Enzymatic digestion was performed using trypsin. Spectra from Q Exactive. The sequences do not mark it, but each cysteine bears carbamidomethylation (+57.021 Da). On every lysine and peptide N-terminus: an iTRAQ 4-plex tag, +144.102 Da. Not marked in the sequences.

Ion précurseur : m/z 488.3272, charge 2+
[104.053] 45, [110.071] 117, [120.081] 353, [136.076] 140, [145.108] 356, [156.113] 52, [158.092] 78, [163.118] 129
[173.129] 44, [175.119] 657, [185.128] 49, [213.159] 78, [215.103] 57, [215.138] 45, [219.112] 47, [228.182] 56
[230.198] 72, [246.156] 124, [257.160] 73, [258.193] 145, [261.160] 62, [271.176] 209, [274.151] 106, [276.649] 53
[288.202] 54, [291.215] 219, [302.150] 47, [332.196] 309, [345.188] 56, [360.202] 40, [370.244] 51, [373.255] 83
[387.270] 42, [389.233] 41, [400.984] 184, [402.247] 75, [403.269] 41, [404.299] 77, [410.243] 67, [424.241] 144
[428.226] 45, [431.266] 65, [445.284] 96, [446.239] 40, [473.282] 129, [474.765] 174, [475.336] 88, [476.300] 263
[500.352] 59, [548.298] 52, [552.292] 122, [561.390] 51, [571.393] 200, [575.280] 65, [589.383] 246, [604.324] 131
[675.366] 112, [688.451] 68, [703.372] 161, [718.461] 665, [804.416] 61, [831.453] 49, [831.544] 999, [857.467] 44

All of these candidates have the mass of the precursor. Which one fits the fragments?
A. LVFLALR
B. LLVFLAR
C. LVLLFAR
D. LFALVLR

Answer D: LFALVLR. Matches among the b and y ions: 5 for A, 4 for B, 4 for C and 10 for D.

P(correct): 99%
Peak assignments: F immonium = 120.081 | cleaved tag = 145.108 | y1-NH3 = 158.092 | y1 = 175.119 | a1 = 230.198 | b1 = 258.193 | y2-NH3 = 271.176 | y2 = 288.202 | internal-FAL = 332.196 | y3-NH3 = 370.244 | y3 = 387.270 | internal-FALV = 431.266 | b3 = 476.300 | y4 = 500.352 | a4 = 561.390 | y5 = 571.393 | b4 = 589.383 | b5 = 688.451 | y6 = 718.461